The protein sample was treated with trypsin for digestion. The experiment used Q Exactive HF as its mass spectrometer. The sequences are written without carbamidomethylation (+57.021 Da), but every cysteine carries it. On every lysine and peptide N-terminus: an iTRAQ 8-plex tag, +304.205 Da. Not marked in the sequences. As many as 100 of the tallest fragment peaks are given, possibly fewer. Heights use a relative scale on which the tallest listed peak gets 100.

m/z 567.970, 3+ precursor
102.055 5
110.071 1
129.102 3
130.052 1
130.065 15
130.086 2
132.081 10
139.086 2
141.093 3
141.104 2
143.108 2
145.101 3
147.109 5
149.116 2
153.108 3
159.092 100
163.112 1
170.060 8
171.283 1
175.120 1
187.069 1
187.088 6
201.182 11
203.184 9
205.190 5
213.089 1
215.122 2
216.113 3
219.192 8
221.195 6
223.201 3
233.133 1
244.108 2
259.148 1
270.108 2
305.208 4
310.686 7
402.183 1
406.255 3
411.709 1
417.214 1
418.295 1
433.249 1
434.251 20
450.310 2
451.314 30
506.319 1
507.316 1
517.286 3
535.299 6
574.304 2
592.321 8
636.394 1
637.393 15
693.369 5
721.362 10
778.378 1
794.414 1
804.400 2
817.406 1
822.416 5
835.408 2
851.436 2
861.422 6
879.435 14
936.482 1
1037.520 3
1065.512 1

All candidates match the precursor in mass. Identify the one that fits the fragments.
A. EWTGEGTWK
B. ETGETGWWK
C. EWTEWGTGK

B = ETGETGWWK. b and y ions matched in the spectrum: 4 for A, 9 for B and 2 for C.

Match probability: 99%
Peak assignments:
  102.055 imm E
  159.092 imm W
  187.069 int(GE)
  216.113 int(GW-28)
  244.108 int(GW)
  305.208 intact tag
  310.686 y_2-17^2+
  406.255 a_1
  434.251 b_1
  451.314 y_1
  517.286 b_2-18
  535.299 b_2
  574.304 b_3-18
  592.321 b_3
  637.393 y_2
  693.369 a_4
  721.362 b_4
  794.414 a_5
  804.400 b_5-18
  822.416 b_5
  851.436 a_6
  861.422 b_6-18
  879.435 b_6
  1037.520 a_7
  1065.512 b_7